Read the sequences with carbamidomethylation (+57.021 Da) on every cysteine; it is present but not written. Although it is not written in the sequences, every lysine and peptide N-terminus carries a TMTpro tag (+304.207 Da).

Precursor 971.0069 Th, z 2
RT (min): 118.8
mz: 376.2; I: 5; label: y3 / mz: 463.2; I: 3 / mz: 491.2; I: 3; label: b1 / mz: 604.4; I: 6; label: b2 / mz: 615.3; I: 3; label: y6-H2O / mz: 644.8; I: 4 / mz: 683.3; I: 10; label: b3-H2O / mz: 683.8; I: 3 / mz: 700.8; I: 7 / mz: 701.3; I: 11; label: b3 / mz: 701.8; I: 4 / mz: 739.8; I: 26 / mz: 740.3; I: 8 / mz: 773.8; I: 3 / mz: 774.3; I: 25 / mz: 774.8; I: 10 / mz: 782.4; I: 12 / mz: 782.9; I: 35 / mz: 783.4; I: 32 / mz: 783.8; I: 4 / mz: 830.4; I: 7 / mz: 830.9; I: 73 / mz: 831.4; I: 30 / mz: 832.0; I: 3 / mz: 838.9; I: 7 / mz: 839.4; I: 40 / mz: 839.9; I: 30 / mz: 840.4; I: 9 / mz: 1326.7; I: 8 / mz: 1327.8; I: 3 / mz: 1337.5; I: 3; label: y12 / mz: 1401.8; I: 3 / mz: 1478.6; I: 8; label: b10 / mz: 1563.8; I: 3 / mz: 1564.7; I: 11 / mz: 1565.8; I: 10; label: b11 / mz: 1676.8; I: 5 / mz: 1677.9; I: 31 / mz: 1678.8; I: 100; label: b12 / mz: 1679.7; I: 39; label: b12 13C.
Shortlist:
1. WLPAEYEDGLSLPF	0.85
2. none of these	0.15
Elemental formula: C87[13C]7H134N16[15N]2O26
Theoretical neutral mass: 1939.9892 Da
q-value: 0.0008
Measured neutral mass: 1939.999 Da
Order not fixed by the main ion series: A4-L10, P13-F14

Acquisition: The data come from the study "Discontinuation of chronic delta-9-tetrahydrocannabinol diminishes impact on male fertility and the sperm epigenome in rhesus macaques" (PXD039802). The biological material was derived from Macaca mulatta. Cleaved with trypsin. Which instrument? Orbitrap Fusion. Fragment m/z values are accurate only to about 0.5.